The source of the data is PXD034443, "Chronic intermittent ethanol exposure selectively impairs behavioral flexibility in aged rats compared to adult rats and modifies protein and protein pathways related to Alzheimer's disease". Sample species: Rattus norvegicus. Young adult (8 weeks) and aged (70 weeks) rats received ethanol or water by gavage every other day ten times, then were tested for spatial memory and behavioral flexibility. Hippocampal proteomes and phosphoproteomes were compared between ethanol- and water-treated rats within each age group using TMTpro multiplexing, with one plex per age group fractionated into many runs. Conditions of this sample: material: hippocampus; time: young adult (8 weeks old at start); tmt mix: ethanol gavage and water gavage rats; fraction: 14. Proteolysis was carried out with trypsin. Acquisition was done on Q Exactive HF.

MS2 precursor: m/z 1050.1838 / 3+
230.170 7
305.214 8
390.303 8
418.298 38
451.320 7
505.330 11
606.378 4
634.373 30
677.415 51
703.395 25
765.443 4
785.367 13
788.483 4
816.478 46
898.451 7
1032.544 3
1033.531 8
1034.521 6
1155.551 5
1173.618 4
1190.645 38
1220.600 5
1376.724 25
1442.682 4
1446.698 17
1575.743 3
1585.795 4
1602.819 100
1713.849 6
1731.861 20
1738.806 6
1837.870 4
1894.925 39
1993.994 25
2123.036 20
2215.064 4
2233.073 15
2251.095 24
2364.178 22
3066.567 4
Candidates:
1. [TMTpro]-LSEC[Trioxidation]LQEVYEPEWPGRDEANK[TMTpro] (confidence 90%)
PTMs: a TMTpro tag on the N-terminus, trioxidation on C4 and a TMTpro tag on K21; Monoisotopic mass: 3147.5316 Da; Precursor error: -0.6 ppm; Share of listed intensity explained: 71%; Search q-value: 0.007; From protein: Myc box-dependent-interacting protein 1 (Bin1, O08839); Organism: Rattus norvegicus
Labelled peaks: 1602.819 y11, 1894.925 y13, 418.298 b1, 1190.645 y8, 634.373 b3, 1376.724 y9, 1993.994 y14, 2251.095 y16, 2364.178 y17, 2123.036 y15, 1731.861 y12, 2233.073 y16-H2O, 785.367 b4, 505.330 b2, 305.214 cleaved tag, 390.303 a1, 898.451 b5, 451.320 y1, 1713.849 y12-H2O, 1155.551 b7, 1173.618 y8-NH3, 1585.795 y11-NH3, 606.378 a3, 765.443 y4